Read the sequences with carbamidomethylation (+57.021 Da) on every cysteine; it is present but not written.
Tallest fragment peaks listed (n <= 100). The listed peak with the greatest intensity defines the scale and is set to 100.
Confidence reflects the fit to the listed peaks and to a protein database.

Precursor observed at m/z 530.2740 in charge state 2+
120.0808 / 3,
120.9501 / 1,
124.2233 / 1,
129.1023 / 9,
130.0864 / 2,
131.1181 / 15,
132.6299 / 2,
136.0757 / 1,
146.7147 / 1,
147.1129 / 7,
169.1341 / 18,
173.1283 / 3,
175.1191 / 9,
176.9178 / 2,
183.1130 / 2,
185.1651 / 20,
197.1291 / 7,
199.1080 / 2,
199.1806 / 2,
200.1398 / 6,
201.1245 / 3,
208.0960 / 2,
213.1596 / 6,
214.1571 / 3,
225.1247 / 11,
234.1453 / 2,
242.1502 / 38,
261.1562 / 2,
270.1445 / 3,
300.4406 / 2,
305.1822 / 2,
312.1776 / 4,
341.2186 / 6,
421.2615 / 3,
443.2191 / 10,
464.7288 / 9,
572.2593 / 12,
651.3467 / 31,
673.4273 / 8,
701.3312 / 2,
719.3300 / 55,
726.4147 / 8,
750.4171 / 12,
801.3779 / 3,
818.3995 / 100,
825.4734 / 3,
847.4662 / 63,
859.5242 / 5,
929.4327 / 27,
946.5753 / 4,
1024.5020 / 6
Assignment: LQVFEMHR - 99%
PTMs: none; Elemental formula: C47H74N14O12S; Monoisotopic mass: 1058.5331 Da; Cleavages seen: 6 of 7; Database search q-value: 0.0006; Measured neutral mass: 1058.533 Da; Residues the ladder does not order: L1-Q2
Peaks accounted for:
imm F 120.0808
y1 175.1191
a2 214.1571
b2-17 225.1247
b2 242.1502
y2 312.1776
b3 341.2186
y3 443.2191
y7-18^2 464.7288
y4 572.2593
y5 719.3300
y6-17 801.3779
y6 818.3995
y7-17 929.4327

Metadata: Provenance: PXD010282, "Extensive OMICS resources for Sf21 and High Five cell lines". The study's record names Spodoptera frugiperda and Trichoplusia ni. The sample: strain: High Five; material: cells; extract: tryptic peptides, high pH reversed-phase prefractionated; method: MaxQuant Andromeda peak list, HCD FTMS. Protease for the digest: trypsin. Peaks come from MaxQuant's processed lists, in which most multiply charged fragments are given as 1+.